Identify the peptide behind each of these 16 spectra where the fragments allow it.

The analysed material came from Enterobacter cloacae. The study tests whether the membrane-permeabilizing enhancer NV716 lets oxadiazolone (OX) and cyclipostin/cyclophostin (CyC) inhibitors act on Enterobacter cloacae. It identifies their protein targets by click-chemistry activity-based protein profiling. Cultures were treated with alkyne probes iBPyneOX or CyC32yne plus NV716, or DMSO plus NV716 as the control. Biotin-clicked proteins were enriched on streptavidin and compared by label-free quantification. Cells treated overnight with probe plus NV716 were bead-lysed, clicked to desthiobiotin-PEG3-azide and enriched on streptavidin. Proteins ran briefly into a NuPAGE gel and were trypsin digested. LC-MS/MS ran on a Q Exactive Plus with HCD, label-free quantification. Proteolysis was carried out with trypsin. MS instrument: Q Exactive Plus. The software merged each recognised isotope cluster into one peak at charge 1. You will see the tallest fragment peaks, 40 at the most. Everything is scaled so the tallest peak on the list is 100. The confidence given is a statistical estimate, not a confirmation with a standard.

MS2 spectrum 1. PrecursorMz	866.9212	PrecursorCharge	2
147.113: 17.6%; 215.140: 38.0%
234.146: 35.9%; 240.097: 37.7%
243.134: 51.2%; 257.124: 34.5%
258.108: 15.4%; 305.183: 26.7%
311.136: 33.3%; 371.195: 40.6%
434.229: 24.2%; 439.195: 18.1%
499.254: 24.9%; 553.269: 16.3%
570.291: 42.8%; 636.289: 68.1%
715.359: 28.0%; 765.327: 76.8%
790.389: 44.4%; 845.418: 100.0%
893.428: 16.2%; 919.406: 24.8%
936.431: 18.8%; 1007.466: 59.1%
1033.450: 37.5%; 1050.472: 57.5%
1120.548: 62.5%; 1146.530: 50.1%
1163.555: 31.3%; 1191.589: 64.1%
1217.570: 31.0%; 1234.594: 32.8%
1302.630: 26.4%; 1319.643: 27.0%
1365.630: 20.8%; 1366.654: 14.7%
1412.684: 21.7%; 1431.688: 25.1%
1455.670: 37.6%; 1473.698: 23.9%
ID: LEQQALNK(carb)ESDEASK (very likely, 90%)
Identified fragments:
y7+ 765.327
y6+ 636.289
y9+ 1050.472
b2+ 243.134
y10-NH3+ 1146.530
b5+ 570.291
b3+ 371.195
a2+ 215.140
internal EQ-H2O 240.097
y9-NH3+ 1033.450
y2+ 234.146
internal QQ 257.124
y11+ 1234.594
y10+ 1163.555
y11-NH3+ 1217.570
y3+ 305.183
b4+ 499.254
y8-NH3+ 919.406
y4+ 434.229
y13-NH3+ 1473.698
y8+ 936.431
y1+ 147.113
b5-NH3+ 553.269
internal EQ 258.108

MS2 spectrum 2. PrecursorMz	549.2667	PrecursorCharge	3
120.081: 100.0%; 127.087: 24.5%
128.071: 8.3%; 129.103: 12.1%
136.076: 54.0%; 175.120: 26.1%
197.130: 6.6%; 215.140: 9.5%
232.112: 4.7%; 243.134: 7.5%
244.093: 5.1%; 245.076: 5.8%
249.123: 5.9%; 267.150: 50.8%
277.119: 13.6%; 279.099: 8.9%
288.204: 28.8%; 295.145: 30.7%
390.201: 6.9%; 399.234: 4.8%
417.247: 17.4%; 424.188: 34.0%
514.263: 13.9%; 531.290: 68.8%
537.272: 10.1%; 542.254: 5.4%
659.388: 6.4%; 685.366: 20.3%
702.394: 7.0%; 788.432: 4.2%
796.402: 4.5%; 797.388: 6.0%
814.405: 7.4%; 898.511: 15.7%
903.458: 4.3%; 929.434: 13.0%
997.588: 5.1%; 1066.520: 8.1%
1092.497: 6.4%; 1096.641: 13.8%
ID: none found

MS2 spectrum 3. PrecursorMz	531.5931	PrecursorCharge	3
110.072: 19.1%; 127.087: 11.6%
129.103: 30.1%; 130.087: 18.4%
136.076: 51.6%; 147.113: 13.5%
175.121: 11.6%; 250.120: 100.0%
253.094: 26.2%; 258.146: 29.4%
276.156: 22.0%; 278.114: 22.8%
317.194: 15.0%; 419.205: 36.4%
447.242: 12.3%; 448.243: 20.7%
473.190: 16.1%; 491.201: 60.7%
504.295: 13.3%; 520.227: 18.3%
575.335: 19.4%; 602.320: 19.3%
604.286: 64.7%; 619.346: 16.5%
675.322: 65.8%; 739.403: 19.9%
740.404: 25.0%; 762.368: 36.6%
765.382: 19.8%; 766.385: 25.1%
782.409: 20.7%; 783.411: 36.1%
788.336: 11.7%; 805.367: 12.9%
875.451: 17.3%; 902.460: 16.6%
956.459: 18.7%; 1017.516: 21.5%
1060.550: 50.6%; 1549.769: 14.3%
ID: DHTHLALNK(carb)EDEK (very likely, 90%)
Identified fragments:
b6+ 675.322
b5+ 604.286
b4+ 491.201
y1-H2O+ 129.103
y2-H2O+ 258.146
b2+ 253.094
y2+ 276.156
H immonium 110.072
y1-NH3+ 130.087
y4+ 520.227
b4-H2O+ 473.190
y1+ 147.113
y6+ 805.367

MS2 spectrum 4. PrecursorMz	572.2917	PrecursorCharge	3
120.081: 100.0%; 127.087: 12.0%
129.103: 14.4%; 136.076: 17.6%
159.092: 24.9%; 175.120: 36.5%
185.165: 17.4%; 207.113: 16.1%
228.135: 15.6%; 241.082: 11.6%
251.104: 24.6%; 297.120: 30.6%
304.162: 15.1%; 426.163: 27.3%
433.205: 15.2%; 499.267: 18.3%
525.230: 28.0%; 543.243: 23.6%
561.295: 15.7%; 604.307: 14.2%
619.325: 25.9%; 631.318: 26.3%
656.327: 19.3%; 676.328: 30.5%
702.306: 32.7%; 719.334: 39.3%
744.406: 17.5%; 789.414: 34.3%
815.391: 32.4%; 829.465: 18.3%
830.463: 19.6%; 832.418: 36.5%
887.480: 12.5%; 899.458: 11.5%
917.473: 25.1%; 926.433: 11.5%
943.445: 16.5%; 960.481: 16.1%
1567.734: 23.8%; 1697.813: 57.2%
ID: EGQEVIVQIDK(carb)EER (very likely, 90%)
Identified fragments:
y5+ 719.334
y1+ 175.120
y6+ 832.418
y5-NH3+ 702.306
y6-NH3+ 815.391
b3-H2O+ 297.120
b5-H2O+ 525.230
b4-H2O+ 426.163
b5+ 543.243
b6+ 656.327
y7-NH3+ 943.445
y7+ 960.481
y3+ 433.205
y2+ 304.162
y4+ 604.307

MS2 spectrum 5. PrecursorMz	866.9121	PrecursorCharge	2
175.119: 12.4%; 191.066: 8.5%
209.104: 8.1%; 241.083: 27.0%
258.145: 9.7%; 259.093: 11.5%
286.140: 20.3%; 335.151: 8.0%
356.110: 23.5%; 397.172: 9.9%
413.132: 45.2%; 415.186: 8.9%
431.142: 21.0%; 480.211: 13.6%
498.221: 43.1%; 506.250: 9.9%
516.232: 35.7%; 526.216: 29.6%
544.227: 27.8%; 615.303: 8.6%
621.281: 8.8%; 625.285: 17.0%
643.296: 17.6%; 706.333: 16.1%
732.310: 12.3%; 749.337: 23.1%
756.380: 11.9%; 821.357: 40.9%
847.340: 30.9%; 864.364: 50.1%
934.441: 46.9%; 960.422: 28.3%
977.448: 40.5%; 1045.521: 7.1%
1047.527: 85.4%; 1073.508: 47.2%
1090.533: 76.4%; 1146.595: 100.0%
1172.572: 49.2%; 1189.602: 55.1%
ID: EEDGIVLIDQDK(carb)C(cam)R (very likely, 90%)
Identified fragments:
y8+ 1090.533
y9+ 1189.602
y6+ 864.364
y9-NH3+ 1172.572
y8-NH3+ 1073.508
b4-H2O+ 413.132
y7+ 977.448
a5+ 516.232
y6-NH3+ 847.340
b5-H2O+ 526.216
y7-NH3+ 960.422
b5+ 544.227
b2-H2O+ 241.083
b3-H2O+ 356.110
y5+ 749.337
b4+ 431.142
internal DGI 286.140
b6+ 643.296
b6-H2O+ 625.285
y1+ 175.119
y5-NH3+ 732.310
b7+ 756.380
b2+ 259.093
y3+ 506.250
internal EDGI 415.186
y4+ 621.281
a6+ 615.303
y2+ 335.151

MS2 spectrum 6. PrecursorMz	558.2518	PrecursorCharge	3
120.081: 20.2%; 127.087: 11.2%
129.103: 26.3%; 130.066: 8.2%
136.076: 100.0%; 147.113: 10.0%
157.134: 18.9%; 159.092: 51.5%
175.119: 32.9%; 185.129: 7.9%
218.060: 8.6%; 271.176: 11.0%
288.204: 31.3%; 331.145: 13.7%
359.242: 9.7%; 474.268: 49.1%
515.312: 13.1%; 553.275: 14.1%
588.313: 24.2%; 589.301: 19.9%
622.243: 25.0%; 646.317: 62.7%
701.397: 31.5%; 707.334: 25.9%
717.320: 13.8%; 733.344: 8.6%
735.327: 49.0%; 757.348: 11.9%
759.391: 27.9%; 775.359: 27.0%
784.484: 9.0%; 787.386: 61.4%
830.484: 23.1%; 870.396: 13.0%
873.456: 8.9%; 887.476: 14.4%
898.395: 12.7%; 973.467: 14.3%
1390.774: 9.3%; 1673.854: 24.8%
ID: ALSNPDLYEGDGELR and an aluminium ion in place of three protons (+23.958 Da), position not fixed by the fragments (very likely, 90%)
Identified fragments:
Y immonium 136.076
y6+ 646.317
y4+ 474.268
b7+ 735.327
y1+ 175.119
y2+ 288.204
y7+ 775.359
a7+ 707.334
b6+ 622.243
y5+ 589.301
a2+ 157.134
b7-H2O+ 717.320
a8+ 870.396
b8+ 898.395
y7-H2O+ 757.348
y2-NH3+ 271.176
b2+ 185.129

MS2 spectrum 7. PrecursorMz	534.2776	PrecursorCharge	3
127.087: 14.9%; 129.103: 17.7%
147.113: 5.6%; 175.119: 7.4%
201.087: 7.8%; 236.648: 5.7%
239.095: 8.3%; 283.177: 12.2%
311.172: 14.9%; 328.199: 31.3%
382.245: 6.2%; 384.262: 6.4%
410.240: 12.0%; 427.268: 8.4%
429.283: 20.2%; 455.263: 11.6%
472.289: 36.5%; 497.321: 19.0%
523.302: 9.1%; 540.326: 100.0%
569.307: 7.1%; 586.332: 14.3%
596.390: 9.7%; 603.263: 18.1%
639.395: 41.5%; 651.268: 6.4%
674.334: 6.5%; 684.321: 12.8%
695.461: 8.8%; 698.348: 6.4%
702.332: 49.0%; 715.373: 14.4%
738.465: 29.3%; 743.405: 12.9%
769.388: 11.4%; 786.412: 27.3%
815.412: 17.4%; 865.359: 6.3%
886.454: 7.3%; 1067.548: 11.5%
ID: DKTEEVIAENPGK(carb)K (very likely, 90%)
Identified fragments:
b6+ 702.332
y4+ 472.289
y7+ 786.412
b5+ 603.263
y1-H2O+ 129.103
b7+ 815.412
y6+ 715.373
y5+ 586.332
y13++ 743.405
b6-H2O+ 684.321
y4-NH3+ 455.263
y7-NH3+ 769.388
b8+ 886.454
y5-NH3+ 569.307
a6+ 674.334
y6-NH3+ 698.348
y4++ 236.648
y1+ 147.113

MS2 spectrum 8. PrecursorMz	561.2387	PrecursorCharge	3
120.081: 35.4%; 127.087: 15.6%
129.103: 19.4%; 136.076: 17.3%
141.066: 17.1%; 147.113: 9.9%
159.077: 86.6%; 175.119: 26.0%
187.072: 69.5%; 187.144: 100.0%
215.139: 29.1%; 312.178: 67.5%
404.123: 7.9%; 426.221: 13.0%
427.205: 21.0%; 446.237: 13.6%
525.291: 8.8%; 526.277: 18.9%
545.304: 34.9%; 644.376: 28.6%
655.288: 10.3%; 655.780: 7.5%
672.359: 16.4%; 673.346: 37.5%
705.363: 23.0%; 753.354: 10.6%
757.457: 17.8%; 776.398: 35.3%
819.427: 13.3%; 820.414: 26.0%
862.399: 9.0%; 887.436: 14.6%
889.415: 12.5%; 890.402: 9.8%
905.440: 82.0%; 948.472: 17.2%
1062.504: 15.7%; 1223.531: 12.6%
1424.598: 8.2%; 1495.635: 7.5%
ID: DAANSC(cam)DQFFVN(deam)HR (very likely, 85%); alternatively DAANSC(cam)DQ(deam)FFVNHR (long shot, 5%)
Same sequence; the site is what is uncertain.
Identified fragments for the first candidate:
a2+ 159.077
b2+ 187.072
y2+ 312.178
y5+ 673.346
F immonium 120.081
y6+ 820.414
y1+ 175.119
y3+ 427.205
y4+ 526.277
y7+ 948.472
y9+ 1223.531
y11+ 1424.598
internal C(cam)DQ 404.123
y10++ 655.780
y12+ 1495.635

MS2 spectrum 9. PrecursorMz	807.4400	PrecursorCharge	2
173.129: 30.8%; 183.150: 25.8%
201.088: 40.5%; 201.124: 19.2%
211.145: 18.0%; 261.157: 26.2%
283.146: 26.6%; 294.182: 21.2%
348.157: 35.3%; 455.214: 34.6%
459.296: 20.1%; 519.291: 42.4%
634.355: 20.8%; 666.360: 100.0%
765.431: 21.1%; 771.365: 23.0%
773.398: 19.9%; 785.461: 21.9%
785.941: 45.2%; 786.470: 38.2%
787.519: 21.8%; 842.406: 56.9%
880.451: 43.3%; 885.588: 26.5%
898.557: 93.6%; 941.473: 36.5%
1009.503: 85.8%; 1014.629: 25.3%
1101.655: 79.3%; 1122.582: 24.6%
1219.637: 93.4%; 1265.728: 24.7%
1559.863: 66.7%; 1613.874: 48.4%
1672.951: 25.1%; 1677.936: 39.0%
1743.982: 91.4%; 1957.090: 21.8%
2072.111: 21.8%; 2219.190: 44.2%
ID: AEFYSEVLTIVVGGK isolated at M+2 (near certain, 99%)
Identified fragments:
y11+ 1101.655
b2+ 201.088
b3+ 348.157
y9+ 885.588
y3+ 261.157
y10+ 1014.629
y5+ 459.296

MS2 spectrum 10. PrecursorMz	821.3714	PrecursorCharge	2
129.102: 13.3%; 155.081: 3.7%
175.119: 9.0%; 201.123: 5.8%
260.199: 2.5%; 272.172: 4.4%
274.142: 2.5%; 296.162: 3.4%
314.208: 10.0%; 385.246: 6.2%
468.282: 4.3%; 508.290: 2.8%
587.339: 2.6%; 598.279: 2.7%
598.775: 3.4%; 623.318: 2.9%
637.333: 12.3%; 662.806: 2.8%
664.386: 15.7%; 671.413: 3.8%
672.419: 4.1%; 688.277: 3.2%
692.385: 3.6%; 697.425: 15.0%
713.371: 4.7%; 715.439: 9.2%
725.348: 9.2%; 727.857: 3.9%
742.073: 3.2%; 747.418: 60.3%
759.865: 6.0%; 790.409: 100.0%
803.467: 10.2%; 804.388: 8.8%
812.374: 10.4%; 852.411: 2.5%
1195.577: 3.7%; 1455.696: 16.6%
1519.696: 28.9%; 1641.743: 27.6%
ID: GPYESGSGH(cam)SSGLGHR (long shot, 35%)
Identified fragments:
p+ 1641.743
p-H2O++ 812.374
y1+ 175.119
y7+ 713.371
b2+ 155.081
y12+ 1195.577
y13++ 662.806
y12++ 598.279

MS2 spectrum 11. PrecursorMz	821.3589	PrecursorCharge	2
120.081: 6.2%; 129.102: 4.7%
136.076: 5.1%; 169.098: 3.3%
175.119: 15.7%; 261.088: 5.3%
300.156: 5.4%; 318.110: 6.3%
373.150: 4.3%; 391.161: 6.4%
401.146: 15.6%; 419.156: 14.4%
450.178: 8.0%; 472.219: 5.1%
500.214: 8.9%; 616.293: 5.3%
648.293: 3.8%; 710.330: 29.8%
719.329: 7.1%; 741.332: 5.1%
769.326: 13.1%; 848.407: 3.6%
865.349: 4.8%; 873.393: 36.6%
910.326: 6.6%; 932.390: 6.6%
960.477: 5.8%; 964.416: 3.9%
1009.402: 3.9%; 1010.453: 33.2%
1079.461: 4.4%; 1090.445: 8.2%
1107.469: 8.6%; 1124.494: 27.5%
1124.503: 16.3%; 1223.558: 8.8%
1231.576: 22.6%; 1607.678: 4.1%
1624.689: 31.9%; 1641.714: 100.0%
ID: YN(-nh3)GTVNHYFLC(cam)DR (likely, 70%)
Identified fragments:
p+ 1641.714
y6+ 873.393
y7+ 1010.453
y5+ 710.330
y8+ 1124.494
y1+ 175.119
b4-H2O+ 401.146
b4+ 419.156
b7+ 769.326
b5-H2O+ 500.214
y9+ 1223.558
y8-NH3+ 1107.469
y3+ 450.178
b8+ 932.390
a4+ 391.161
b3+ 318.110
F immonium 120.081
b2+ 261.088
Y immonium 136.076
a7+ 741.332
b9+ 1079.461

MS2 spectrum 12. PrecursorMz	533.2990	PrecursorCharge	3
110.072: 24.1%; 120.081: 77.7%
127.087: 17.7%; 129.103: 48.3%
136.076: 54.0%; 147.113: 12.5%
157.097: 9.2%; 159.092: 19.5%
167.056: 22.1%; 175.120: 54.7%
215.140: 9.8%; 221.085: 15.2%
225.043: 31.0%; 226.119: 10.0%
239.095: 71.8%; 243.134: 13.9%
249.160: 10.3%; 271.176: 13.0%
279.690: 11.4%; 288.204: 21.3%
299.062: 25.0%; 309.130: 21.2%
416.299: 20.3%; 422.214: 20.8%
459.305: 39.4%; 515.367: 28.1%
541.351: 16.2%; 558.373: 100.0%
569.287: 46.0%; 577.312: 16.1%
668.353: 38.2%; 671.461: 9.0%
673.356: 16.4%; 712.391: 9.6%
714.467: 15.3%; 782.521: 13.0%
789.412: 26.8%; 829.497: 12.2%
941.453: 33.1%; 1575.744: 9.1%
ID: NGHLFVTDGVVK(carb)IR (very likely, 90%)
Identified fragments:
y4+ 558.373
F immonium 120.081
y1+ 175.120
internal GV-CO 129.103
b5+ 569.287
y3+ 459.305
b6+ 668.353
b9+ 941.453
H immonium 110.072
y2+ 288.204
b3+ 309.130
b4+ 422.214
y4-NH3+ 541.351
y6+ 714.467
y2-NH3+ 271.176
y7+ 829.497
y4++ 279.690
b13++ 712.391
internal GV 157.097

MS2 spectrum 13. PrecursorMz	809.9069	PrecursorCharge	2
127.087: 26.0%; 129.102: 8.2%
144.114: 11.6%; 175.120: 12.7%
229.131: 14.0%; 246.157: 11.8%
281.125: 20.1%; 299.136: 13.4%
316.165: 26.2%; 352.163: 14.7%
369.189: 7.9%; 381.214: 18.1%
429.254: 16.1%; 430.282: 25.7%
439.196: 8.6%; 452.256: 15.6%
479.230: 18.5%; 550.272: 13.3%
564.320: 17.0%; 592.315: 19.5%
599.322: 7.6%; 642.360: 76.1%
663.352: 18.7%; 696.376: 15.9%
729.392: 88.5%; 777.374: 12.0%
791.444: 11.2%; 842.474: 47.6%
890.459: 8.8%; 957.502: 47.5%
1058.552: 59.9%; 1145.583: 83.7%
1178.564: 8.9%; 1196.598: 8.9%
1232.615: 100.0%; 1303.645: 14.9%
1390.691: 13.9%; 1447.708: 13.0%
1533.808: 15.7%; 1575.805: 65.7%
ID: K(carb)GSASSTDLSPDAIAR (very likely, 85%)
Identified fragments:
y12+ 1232.615
y7+ 729.392
y11+ 1145.583
y6+ 642.360
y10+ 1058.552
y8+ 842.474
y9+ 957.502
b3+ 316.165
y4+ 430.282
y13+ 1303.645
b2+ 229.131
y14+ 1390.691
b3-NH3+ 299.136
y15+ 1447.708
y1+ 175.120
y2+ 246.157
a1+ 144.114
b4-H2O+ 369.189

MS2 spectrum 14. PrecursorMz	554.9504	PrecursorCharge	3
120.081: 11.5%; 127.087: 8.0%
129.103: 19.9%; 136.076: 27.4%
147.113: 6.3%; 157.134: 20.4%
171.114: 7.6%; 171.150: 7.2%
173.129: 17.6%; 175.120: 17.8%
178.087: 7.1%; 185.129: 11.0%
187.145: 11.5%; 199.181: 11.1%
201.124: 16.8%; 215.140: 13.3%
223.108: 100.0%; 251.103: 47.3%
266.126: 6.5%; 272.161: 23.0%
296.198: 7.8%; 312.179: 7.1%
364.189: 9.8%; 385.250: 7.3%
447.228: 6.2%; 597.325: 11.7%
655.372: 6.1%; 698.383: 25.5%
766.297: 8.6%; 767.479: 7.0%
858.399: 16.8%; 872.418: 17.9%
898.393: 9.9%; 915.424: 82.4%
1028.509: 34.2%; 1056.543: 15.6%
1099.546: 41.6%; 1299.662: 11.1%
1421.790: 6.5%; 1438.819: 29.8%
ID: SYLTVAIGC(cam)TGGK(carb)HR (very likely, 90%)
Identified fragments:
a2+ 223.108
y8+ 915.424
b2+ 251.103
y10+ 1099.546
y9+ 1028.509
Y immonium 136.076
internal TVA 272.161
internal AI-CO 157.134
y1+ 175.120
internal TV-CO 173.129
y7+ 858.399
internal TV 201.124
internal LT 215.140
y5+ 597.325
internal LT-CO 187.145
y12+ 1299.662
internal AI 185.129
y8-NH3+ 898.393
b3+ 364.189
internal VA 171.114
y2+ 312.179
b4-H2O+ 447.228

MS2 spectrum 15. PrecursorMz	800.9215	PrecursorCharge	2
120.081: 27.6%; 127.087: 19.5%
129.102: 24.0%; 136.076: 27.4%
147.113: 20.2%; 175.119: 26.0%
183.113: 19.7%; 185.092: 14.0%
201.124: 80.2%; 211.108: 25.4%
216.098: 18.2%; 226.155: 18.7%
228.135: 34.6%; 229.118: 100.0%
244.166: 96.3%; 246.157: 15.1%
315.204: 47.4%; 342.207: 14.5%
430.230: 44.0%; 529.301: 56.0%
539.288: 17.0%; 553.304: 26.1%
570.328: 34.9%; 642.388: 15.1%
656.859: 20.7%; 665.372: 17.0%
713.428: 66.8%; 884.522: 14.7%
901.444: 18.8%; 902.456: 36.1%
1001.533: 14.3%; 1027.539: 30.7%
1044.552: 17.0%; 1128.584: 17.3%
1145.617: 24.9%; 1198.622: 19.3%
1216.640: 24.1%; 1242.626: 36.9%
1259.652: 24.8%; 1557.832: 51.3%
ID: EVLNTC(cam)K(carb)AIVDAPK (very likely, 90%)
Identified fragments:
b2+ 229.118
y2+ 244.166
a2+ 201.124
y7+ 713.428
y5+ 529.301
y3+ 315.204
y4+ 430.230
y11-NH3+ 1242.626
internal LN 228.135
y9-NH3+ 1027.539
b2-H2O+ 211.108
y10+ 1145.617
y11+ 1259.652
y1-H2O+ 129.102
y1+ 147.113
y2-H2O+ 226.155
internal NT 216.098
y10-NH3+ 1128.584
b5-H2O+ 539.288
y9+ 1044.552
y6+ 642.388
y8+ 884.522
b3+ 342.207

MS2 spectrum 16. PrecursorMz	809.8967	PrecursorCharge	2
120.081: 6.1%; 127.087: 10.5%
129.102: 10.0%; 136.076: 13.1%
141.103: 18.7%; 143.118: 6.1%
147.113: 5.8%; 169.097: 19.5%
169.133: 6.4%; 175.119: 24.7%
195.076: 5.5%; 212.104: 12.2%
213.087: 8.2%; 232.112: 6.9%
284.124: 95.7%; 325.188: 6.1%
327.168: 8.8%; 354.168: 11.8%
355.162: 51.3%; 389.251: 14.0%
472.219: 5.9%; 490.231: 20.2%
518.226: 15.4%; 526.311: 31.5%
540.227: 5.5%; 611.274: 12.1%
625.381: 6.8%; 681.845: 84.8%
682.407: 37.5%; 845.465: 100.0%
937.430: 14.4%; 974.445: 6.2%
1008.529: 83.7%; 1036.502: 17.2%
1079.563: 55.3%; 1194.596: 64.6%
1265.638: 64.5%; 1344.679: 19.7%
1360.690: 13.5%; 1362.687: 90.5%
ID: (fo)-EVPADAYYGVHTLR (very likely, 90%)
Identified fragments:
y7+ 845.465
internal PAD 284.124
y12+ 1362.687
y12++ 681.845
y8+ 1008.529
y10+ 1194.596
y11+ 1265.638
y9+ 1079.563
internal PADA 355.162
y6+ 682.407
y4+ 526.311
y1+ 175.119
y12-H2O+ 1344.679
internal PA 169.097
internal PA-CO 141.103
internal PADAY 518.226
y3+ 389.251
Y immonium 136.076
b6+ 611.274
b3+ 354.168
y5+ 625.381
b5+ 540.227